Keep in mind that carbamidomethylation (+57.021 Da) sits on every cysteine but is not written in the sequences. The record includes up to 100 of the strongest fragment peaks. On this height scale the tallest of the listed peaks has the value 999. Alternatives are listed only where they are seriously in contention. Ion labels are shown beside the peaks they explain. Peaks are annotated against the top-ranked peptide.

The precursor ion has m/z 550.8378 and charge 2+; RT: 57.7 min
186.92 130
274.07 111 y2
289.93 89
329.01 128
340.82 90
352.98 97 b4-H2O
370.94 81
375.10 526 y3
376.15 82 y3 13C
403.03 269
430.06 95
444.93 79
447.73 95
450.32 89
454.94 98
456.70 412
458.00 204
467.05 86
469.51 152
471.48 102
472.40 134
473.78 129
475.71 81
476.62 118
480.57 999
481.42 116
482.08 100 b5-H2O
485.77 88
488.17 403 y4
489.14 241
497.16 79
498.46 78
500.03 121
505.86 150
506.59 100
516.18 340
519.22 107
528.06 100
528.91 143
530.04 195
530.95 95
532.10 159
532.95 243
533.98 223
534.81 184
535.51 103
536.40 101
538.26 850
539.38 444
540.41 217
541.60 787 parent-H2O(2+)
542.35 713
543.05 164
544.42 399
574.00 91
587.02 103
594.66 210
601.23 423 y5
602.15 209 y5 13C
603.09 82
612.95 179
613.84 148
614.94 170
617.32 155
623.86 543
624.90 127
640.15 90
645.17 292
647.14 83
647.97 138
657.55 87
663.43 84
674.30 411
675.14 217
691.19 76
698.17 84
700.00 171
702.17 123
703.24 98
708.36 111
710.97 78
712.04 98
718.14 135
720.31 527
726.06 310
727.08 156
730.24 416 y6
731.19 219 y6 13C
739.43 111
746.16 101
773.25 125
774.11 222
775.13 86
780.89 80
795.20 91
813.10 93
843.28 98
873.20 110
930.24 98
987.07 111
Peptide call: IGSLEILTVR
Estimated confidence: firm, 99%
Chemical formula: C49H89N13O15
Error: +0.9 ppm
Share of listed intensity explained: 17%
Cleavages seen: 5 of 9
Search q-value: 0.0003
Order taken from the database: I1-L4, V9-R10

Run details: Proteins were proteolysed with trypsin. How were the ions fragmented? By CID. Fragment tolerance: 0.5 m/z.